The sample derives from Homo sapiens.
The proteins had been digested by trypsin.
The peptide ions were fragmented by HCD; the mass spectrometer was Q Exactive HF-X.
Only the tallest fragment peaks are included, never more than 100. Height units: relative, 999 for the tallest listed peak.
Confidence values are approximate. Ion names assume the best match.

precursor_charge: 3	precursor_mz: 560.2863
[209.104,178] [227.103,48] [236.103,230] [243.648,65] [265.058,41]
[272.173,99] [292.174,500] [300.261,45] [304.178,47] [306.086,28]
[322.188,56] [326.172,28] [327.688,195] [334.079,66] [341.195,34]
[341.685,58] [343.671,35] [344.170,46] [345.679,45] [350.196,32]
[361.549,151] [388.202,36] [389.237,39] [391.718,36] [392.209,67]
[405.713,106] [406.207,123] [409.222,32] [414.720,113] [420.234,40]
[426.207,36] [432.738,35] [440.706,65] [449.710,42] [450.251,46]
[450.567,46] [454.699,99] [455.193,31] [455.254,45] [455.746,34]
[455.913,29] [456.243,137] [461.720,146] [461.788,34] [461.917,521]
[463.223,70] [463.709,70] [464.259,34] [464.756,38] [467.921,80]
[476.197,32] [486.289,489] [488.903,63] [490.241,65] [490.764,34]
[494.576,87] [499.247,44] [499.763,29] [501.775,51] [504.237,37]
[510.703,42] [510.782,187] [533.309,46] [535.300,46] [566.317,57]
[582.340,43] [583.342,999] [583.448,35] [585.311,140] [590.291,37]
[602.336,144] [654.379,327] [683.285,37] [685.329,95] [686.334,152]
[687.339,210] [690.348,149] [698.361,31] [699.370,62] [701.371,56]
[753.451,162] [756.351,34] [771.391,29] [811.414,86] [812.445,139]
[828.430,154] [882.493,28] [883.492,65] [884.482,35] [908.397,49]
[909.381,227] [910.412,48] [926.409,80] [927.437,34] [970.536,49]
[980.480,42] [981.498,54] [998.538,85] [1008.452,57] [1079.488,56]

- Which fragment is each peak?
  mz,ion
389.237,y3 +AHR[Label:13C(6)]
486.289,y4 +P
243.648,y4 2+
583.342,y5 +P
292.174,y5 2+
654.379,y6 +A
327.688,y6 2+
753.451,y7 +V
882.493,y8 +E
420.234,b3 +QER[Label:13C(6)]
533.309,b4 +L
926.409,b7 +S[Phospho]PE
463.709,b7 2+
566.317,y5-NH3
432.738,y8-H2O 2+
602.336,b5-H3PO4
683.285,b5-NH3
350.196,b6-H3PO4 2+
828.430,b7-H3PO4
908.397,b7-H2O
909.381,b7-NH3
414.720,b7-H3PO4 2+
454.699,b7-H2O 2+
455.193,b7-NH3 2+
1008.452,b8-NH3
464.259,b8-H3PO4 2+
504.237,b8-H2O 2+
998.538,b9-H3PO4
1079.488,b9-NH3
209.104,int AH
227.103,int PE
265.058,int S[Phospho]P
326.172,int PEV

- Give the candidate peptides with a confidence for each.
  QER[Label:13C(6)]LS[Phospho]PEVAPPAHR[Label:13C(6)] (confidence 99%)

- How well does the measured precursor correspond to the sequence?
  The calculated m/z is 560.2870, so the error is -1.2 ppm.

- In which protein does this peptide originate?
  Smad nuclear-interacting protein 1 (SNIP1, Q8TAD8), residues 31 to 44.